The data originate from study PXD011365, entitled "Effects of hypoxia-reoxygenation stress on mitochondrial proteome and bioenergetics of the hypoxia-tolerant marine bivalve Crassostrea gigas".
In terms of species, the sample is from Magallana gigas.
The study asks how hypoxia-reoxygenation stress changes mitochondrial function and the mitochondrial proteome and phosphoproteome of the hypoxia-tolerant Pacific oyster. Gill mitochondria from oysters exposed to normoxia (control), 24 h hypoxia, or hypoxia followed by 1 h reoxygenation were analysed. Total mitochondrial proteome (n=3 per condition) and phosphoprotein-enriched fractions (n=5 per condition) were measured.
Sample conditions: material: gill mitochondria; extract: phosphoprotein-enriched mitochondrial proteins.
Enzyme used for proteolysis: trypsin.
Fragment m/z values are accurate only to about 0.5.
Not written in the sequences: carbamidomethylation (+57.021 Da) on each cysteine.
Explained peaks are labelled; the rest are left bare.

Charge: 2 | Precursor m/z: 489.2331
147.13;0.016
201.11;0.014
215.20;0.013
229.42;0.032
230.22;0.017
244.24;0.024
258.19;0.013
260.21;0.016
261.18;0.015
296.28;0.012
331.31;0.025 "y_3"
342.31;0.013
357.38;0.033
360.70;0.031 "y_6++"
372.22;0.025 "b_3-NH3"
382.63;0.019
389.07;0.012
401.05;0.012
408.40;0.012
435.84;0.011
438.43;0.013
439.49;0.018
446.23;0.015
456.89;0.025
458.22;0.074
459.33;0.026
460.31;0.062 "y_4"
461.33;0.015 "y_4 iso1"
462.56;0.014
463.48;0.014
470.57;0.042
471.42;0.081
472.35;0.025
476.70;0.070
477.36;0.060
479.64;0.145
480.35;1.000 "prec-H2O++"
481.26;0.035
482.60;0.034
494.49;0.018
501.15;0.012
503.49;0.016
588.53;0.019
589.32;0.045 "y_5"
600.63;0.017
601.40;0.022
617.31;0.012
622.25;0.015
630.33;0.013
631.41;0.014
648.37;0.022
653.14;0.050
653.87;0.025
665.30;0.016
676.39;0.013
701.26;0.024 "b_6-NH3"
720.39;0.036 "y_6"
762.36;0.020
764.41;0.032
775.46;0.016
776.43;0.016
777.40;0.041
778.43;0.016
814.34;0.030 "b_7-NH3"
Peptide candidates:
- QEMEEAIK (99%)
Modified residues: none | Share of listed intensity explained: 48% | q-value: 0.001 | Order not fixed by the main ion series: Q1-E2, A6-K8